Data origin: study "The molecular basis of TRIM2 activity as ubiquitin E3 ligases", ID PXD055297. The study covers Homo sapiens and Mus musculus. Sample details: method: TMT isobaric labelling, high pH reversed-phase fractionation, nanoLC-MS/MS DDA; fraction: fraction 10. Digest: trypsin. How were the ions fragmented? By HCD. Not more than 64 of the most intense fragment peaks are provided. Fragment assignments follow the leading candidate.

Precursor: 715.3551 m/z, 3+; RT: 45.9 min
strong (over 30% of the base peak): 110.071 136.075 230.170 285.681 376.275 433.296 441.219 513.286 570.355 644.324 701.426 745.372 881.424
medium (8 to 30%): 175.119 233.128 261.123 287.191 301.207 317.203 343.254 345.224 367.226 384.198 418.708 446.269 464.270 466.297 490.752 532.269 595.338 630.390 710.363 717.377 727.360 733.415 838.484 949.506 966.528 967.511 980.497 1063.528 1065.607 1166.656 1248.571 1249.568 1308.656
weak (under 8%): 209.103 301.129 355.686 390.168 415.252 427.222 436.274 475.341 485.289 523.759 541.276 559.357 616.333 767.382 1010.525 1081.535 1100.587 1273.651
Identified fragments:
y1 376.275
y2 433.296
y3 570.355
y3(2+) 285.681
y4 733.415
y7 1010.525
b1 287.191
b3 513.286
b4 644.324
b5 745.372
b10 1248.571
b5-H2O 727.360
a3 485.289
a4 616.333
a5 717.377
internal PY-CO 233.128
internal PY 261.123
internal YH 301.129
internal PYE 390.168
imm. H 110.071
imm. Y 136.075
whole tag 230.170
b10 isotope 1249.568
Matches:
* (tmt)-GPEMTPYEGGYYHGK(tmt)	99%
PTMs: a TMT 6/10/11-plex tag on the N-terminus and a TMT 6/10/11-plex tag on K15 | Elemental formula: C92[13C]8H144N20[15N]2O28S | Theoretical neutral mass: 2143.0450 Da | Precursor error: -0.7 ppm | Bond coverage: 10 of 14
Apparently also in the isolation window: (tmt)-HVEDGNVTVQHAALSALR, charge 3, m/z 716.06; its peaks: y1 175.119, y4 446.269, b2 466.297, y5 559.357, b3 595.338, y6 630.390, y7 701.426, b4 710.363, b5 767.382, y8 838.484, b6 881.424, b7 980.497, y10 1065.607, y11 1166.656